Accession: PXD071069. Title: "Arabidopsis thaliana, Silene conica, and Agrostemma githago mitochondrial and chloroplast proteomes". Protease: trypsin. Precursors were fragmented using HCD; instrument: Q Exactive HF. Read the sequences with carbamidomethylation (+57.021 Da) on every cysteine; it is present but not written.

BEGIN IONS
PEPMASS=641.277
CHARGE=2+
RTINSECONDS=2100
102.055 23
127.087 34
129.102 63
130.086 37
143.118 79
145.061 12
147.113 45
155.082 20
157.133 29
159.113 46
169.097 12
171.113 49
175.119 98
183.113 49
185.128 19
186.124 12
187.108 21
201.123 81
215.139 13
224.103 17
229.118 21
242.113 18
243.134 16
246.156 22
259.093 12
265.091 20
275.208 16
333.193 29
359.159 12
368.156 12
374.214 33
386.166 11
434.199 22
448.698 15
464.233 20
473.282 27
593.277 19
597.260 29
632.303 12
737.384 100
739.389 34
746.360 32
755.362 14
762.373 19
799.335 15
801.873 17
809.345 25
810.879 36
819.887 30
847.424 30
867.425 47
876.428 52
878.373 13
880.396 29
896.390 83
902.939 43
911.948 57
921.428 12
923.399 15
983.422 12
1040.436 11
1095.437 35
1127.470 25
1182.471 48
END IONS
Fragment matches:
immonium E	102.055
y1-H2O	129.102
y1-NH3	130.086
y1	147.113
a2	159.113
b2-H2O	169.097
b2	187.108
y2	333.193
b4	359.159
y3	464.233
y4	593.277
y6	809.345
y7	923.399
y9	1095.437
y10	1182.471
Ranked matches:
  VSGDNSEEMWK 99%
Modified residues: none
Theoretical neutral mass: 1280.5343 Da
Measured neutral mass: 1280.539 Da
Residues the ladder does not order: G3-D4, S6-E7